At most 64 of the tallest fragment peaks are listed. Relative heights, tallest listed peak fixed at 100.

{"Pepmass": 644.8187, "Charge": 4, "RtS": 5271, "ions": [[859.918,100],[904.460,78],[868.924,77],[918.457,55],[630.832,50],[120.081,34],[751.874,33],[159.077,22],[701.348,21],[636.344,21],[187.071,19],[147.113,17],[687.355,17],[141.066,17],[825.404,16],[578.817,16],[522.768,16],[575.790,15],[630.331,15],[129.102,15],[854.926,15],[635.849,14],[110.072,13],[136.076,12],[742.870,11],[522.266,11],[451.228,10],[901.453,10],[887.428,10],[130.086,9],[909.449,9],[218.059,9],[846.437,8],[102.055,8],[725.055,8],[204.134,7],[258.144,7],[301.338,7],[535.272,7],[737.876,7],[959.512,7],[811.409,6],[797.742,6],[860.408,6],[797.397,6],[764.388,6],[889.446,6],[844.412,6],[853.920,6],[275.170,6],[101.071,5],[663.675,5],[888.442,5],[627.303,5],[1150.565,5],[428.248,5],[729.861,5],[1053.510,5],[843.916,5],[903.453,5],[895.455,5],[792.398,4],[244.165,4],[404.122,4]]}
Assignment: GENCIAAGRLFVEDSIHDQFVQK
Posterior probability: 0.90
Also possible: none found
PTMs: none; Formula: C112H174N32O36S; Source protein: Cytosolic 10-formyltetrahydrofolate dehydrogenase (Aldh1l1, Q8R0Y6); Organism: Mus musculus; Order taken from the database: G1-E2, N3-C4, A7-I16, D18-V21
Peak assignments: y1+ at 147.113, y2+ at 275.170, y6+ at 764.388, y7+ at 901.453, y7++ at 451.228, y17+++ at 663.675, y18+++ at 687.355, y19+++ at 725.055, y21+++ at 797.397, b2+ at 187.071, b4+ at 404.122, y1-H2O+ at 129.102, y1-NH3+ at 130.086, y2-NH3+ at 258.144, y14-H2O++ at 843.916, y14-NH3++ at 844.412, a2+ at 159.077, imm Q at 101.071, imm E at 102.055, imm H at 110.072, imm F at 120.081

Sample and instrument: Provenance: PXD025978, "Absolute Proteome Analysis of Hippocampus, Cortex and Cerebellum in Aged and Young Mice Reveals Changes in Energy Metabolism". The biological material was derived from Mus musculus. The sample: strain: C57BL/10J; extract: SDS lysate, MED FASP LysC and trypsin digest. Protein cleavage by trypsin. Spectra were recorded on Q Exactive HF using HCD fragmentation.